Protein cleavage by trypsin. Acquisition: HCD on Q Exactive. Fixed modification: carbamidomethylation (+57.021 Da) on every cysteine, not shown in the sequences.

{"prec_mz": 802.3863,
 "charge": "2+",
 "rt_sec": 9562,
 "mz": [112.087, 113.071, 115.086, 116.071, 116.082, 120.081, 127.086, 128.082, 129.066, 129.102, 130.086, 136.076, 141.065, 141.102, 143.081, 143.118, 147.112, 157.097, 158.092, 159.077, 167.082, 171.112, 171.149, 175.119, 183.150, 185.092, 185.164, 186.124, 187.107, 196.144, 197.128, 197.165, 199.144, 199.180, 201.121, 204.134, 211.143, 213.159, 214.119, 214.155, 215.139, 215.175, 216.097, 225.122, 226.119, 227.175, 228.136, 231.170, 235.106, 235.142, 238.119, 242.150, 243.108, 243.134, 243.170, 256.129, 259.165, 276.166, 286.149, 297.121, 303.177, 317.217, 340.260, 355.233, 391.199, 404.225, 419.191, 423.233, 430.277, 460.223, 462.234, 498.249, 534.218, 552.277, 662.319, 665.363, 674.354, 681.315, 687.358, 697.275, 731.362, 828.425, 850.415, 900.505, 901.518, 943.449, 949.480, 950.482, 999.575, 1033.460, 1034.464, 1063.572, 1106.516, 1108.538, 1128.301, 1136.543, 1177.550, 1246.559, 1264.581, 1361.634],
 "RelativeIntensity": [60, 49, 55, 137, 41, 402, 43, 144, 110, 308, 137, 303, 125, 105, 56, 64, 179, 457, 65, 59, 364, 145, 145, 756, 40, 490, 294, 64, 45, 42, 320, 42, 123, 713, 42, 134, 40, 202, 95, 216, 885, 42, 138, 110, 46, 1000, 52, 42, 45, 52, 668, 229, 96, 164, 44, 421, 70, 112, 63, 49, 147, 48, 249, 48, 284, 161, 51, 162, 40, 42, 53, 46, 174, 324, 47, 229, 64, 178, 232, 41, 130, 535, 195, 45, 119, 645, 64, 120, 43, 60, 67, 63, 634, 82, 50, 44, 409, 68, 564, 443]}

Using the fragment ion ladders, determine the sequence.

The precursor m/z of 802.3863 at charge 2+ translates to a neutral mass of 1602.758 Da.

y series, C-terminal end first, starting from the mass of water plus a proton (19.018):
y1 175.119: +156.101 = R
y2 276.166: +101.047 = T
y3 423.233: +147.067 = F
y4 552.277: +129.044 = E
y5 665.363: +113.086 = L/I
y6 828.425: +163.062 = Y
y7 943.449: +115.024 = D
y8 1106.516: +163.067 = Y
y9 1177.550: +71.034 = A
y10 1264.581: +87.031 = S
y11 1361.634: +97.053 = P
From the last y ion up to MH+: 242.13 = possibly E + L/I, or K + N (order not shown)

The b series is read from the N-terminus and starts from a proton (1.007):
b2 243.134: +242.127 = possibly E + L/I, or K + N (order not shown)
b? 498.249: +255.115 = an unread stretch

That gives [242.127]PSAYDYLEFTR; these steps do not settle the rest. Any L could be I.

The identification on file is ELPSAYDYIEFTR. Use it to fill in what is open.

EL weighs 242.127, for the gap of 242.127.
Calculated mass 1602.757 Da; observed 1602.758 Da.

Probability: 0.99
Peaks accounted for: a(2) (215.139), y(1) (175.119), int PSA-H2O (238.119), y(7) (943.449), y(8) (1106.516), y(10) (1264.581), y(6) (828.425), y(11) (1361.634), int PSA (256.129), y(9) (1177.550), Imm-F (120.081), y(4) (552.277), Imm-Y (136.076), y(5) (665.363), y(11)++ (681.315), int PSAYD (534.218), b(2) (243.134), y(3) (423.233), y(2) (276.166), b(2)-H2O (225.122), y(10)-H2O (1246.559), y(1)-NH3 (158.092), Imm-R-NH3 (112.087), int PSAY (419.191), b(5) (498.249)